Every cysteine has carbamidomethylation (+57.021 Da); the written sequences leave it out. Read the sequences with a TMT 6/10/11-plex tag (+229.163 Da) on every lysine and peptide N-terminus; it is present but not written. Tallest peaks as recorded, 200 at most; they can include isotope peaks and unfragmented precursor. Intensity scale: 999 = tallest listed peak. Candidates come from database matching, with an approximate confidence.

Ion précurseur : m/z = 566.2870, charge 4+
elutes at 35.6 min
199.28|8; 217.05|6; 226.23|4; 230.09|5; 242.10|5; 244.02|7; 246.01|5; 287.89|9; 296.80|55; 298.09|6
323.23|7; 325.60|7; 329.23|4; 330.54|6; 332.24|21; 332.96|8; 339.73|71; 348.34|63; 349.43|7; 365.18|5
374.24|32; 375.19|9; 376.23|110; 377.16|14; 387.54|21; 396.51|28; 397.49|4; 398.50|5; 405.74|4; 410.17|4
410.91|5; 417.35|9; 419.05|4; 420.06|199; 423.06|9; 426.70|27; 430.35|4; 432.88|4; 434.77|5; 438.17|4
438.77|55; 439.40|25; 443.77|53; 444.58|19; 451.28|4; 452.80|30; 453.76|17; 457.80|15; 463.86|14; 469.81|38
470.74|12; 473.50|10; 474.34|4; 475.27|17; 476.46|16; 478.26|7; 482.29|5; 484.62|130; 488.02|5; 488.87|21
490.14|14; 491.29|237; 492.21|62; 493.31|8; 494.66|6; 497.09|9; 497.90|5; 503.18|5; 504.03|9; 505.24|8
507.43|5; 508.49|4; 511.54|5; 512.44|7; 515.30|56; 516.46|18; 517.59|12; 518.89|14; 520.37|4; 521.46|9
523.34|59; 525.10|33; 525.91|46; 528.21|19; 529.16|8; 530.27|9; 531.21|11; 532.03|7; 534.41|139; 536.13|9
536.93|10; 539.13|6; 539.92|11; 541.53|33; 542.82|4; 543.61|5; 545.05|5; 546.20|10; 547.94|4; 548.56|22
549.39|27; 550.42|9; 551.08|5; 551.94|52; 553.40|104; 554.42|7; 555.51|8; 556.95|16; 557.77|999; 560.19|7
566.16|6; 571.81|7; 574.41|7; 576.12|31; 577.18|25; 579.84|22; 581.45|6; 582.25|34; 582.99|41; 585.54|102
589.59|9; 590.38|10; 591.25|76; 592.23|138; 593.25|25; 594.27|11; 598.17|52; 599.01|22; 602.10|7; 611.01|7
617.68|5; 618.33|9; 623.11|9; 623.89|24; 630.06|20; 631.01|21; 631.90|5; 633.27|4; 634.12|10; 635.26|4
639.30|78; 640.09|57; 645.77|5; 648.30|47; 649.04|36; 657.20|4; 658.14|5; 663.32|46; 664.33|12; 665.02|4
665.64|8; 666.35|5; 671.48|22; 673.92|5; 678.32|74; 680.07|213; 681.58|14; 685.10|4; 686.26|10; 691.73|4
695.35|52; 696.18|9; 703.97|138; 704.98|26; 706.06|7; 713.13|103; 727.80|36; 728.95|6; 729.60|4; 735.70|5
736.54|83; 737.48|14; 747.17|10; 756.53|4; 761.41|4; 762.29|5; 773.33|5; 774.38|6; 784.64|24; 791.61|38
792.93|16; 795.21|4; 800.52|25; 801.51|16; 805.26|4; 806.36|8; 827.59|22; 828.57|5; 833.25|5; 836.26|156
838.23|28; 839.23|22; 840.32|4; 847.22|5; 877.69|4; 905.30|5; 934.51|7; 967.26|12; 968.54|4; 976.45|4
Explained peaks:
376.23 → y1
377.16 → y1 M+1
491.29 → y2
492.21 → y2 M+1
515.30 → b3
516.46 → b3 M+1
534.41 → y7 2+
557.77 → b12 3+
591.25 → y8 2+
592.23 → y3
593.25 → y3 M+1
648.30 → y9 2+
663.32 → y4
664.33 → y4 M+1
678.32 → b4
680.07 → b9 2+
703.97 → y10-H2O 2+
713.13 → y10 2+
736.54 → b10 2+
836.26 → b12 2+
Call: VADYCENNYIQATDK (confident, 99%)
Modifications: only the fixed ones
Molecular formula: C92[13C]8H154N22[15N]2O33S
Calculated monoisotopic mass: 2261.1040 Da
Mass error: +6.6 ppm
Explained intensity: 47%
Backbone bonds with an ion: 12 of 14
Order not fixed by the main ion series: V1-D3

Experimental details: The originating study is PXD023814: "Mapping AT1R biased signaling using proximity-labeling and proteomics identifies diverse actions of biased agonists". Taxon: Homo sapiens. The sample: material: cells (streptavidin-enriched proximity-labeled proteins); genotype: doxycycline-inducible AT1R-APEX overexpression; extract: biotin-streptavidin enrichment; method: TMT multiplexed labeling, Orbitrap. enzyme=trypsin. The technique used to fragment the peptides was CID. Expect fragment mass errors of up to 0.5 m/z.